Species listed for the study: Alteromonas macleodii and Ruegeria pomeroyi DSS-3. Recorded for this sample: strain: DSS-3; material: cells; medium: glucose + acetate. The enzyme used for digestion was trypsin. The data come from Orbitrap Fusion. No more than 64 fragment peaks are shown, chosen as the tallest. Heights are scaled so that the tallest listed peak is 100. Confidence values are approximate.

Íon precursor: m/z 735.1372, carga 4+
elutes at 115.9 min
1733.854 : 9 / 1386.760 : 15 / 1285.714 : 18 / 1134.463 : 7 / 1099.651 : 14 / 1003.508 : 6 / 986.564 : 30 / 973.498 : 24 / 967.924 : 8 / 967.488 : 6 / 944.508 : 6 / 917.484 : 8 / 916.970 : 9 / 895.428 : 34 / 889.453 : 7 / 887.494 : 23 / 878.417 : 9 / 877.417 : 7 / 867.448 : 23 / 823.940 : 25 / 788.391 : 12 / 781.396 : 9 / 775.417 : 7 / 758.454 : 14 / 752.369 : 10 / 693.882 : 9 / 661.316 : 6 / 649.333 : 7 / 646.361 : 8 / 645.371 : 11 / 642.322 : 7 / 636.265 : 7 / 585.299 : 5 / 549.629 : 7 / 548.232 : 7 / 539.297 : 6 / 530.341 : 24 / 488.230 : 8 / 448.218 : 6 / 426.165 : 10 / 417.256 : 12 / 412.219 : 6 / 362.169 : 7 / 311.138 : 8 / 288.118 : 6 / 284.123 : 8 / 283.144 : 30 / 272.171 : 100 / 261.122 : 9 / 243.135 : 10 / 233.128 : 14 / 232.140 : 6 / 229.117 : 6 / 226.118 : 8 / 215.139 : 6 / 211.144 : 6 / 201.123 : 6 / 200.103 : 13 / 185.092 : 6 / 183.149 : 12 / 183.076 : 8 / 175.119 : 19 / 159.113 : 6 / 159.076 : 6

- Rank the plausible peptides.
  FYDLNKNPIVSPYTGEIVELDLGKGR
Confidence in the match: 99%

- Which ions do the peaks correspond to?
  b7 = 895.43; a2 = 283.14; y9 = 986.56; y15++ = 823.94; y5 = 530.34; y8 = 887.49; y16++ = 867.45; y1 = 175.12; y12 = 1285.71; y13 = 1386.76; internal-PY-CO = 233.13; y10 = 1099.65; y7 = 758.45; y4 = 417.26; internal-PI-CO = 183.15; y6 = 645.37; internal-EI = 243.14; b3 = 426.17; internal-PY = 261.12; y13++ = 693.88; b6 = 781.40; b2 = 311.14; b8-NH3++ = 488.23; b7-H2O = 877.42; internal-PYTGE = 548.23; b5-NH3 = 636.27; y14++ = 775.42; y15+++ = 549.63; internal-PYT = 362.17; internal-DL = 229.12; internal-EI-CO = 215.14; y2 = 232.14; internal-PI = 211.14; internal-TG = 159.08; internal-PYTGEI = 661.32; internal-DL-CO = 201.12; b7++ = 448.22; internal-TGE = 288.12; internal-SP = 185.09; b17-H2O++ = 967.49

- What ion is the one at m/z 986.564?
  The annotation at m/z 986.564 is y9, which stands for the last 9 residues (VELDLGKGR), charge 1+.

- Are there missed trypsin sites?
  The count is 2, after K6 and K24.

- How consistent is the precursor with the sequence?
  Error in ppm: -3.0 (calculated m/z 735.1394).